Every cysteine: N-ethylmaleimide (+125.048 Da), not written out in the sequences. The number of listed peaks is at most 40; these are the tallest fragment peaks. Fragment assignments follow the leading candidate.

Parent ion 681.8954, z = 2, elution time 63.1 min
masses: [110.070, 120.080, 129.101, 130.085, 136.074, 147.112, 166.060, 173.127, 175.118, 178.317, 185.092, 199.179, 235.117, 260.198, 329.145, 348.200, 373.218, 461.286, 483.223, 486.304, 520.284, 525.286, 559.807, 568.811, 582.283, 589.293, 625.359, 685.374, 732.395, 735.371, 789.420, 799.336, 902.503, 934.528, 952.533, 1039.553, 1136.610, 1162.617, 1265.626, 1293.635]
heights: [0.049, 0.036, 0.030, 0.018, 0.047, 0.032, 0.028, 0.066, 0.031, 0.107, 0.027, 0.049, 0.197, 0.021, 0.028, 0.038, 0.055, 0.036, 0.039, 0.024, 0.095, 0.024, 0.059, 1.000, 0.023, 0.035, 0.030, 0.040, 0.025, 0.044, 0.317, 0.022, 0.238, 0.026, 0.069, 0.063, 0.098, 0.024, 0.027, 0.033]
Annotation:
| m/z | ion |
|---|---|
| 110.070 | Imm-H |
| 175.118 | y1 |
| 199.179 | a2 |
| 235.117 | internal-PH |
| 348.200 | internal-LPH |
| 461.286 | b4 |
| 520.284 | y10++ |
| 559.807 | y11-H2O++ |
| 568.811 | y11++ |
| 625.359 | y12++ |
| 732.395 | y7 |
| 789.420 | y8 |
| 902.503 | y9 |
| 1039.553 | y10 |
| 1136.610 | y11 |
Likeliest peptide: LLPHIGSATVQAR
Match probability: 0.99
Molecular formula: C60H103N19O17; Theoretical neutral mass: 1361.7779 Da; Mass error: -1.2 ppm; Matched intensity: 72%; Bond coverage: 7 of 12; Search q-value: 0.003; Observed mass: 1361.776 Da; Specificity: one end was not made by the enzyme; Residues whose order the peaks leave open: S7-A12

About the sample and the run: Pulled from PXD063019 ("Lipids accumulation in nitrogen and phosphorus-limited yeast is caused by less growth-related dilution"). Species listed for the study: Yarrowia lipolytica and Rhodotorula toruloides. The study tests whether lipid accumulation in nitrogen- or phosphorus-limited oleaginous yeasts comes from higher lipid biosynthetic flux or from less dilution by growth, using 13C-glucose tracing and quantitative proteomics in Rhodotorula toruloides and Yarrowia lipolytica. These runs are label-free, absolute-quantification proteomics of R. toruloides lysate spiked with the UPS2 standard and fractionated by reverse-phase HPLC. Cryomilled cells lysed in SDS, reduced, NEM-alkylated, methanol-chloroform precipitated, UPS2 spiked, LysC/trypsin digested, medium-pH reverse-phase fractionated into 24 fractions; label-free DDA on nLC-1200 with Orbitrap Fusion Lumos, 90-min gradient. The sample: strain: IFO0880; material: cells; method: label-free data-dependent acquisition, Orbitrap Fusion Lumos. Proteins were subjected to digestion with trypsin. The fragmentation method was HCD.